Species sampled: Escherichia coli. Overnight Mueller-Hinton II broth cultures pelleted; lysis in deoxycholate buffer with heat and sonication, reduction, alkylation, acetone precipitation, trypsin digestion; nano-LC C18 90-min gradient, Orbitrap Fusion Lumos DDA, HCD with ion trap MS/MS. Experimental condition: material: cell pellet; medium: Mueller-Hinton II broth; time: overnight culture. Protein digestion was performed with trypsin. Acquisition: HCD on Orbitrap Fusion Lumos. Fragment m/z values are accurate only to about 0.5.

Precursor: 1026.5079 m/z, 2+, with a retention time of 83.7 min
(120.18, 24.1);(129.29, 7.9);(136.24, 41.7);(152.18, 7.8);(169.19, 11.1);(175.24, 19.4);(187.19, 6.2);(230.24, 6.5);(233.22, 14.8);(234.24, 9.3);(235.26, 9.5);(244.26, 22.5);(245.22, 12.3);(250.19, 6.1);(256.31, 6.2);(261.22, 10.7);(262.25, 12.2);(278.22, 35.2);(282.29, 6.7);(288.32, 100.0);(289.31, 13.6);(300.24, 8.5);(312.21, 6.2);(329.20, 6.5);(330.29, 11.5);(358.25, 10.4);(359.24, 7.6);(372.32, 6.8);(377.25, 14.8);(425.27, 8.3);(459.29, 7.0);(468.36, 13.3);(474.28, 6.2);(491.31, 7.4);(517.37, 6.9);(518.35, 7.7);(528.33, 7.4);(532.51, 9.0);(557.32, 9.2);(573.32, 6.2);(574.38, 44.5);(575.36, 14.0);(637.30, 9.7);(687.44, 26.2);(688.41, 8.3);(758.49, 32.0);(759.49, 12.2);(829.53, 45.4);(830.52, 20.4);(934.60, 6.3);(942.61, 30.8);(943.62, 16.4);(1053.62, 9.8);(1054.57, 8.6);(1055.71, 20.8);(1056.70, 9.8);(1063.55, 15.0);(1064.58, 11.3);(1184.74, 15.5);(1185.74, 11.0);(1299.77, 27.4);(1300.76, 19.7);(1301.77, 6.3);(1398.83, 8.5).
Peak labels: 175.24 y1 +R | 288.32 y2 +I | 517.37 y5 +GGD | 574.38 y6 +G | 687.44 y7 +I | 758.49 y8 +A | 829.53 y9 +A | 942.61 y10 +L | 1055.71 y11 +L | 528.33 y11^2+ | 1184.74 y12 +E | 1299.77 y13 +D | 1398.83 y14 +V | 278.22 b2 +YN | 425.27 b3 +F | 557.32 y6-17 | 261.22 b2-17 | 637.30 b5-17 | 250.19 a2 | 120.18 immonium F | 575.36 y6 M+1 | 688.41 y7 M+1 | 759.49 y8 M+1 | 830.52 y9 M+1 | 943.62 y10 M+1 | 1056.70 y11 M+1 | 1185.74 y12 M+1 | 1300.76 y13 M+1
Best hit: YNFNDVDELLAAIGGGDIR
Estimated probability: 0.99
Modifications: none
Monoisotopic mass: 2050.9960 Da
Error: +2.6 ppm
Protein match: GTP pyrophosphokinase (relA, P0AG22)
Organism: Escherichia coli
Precursor neutral mass: 2051.001 Da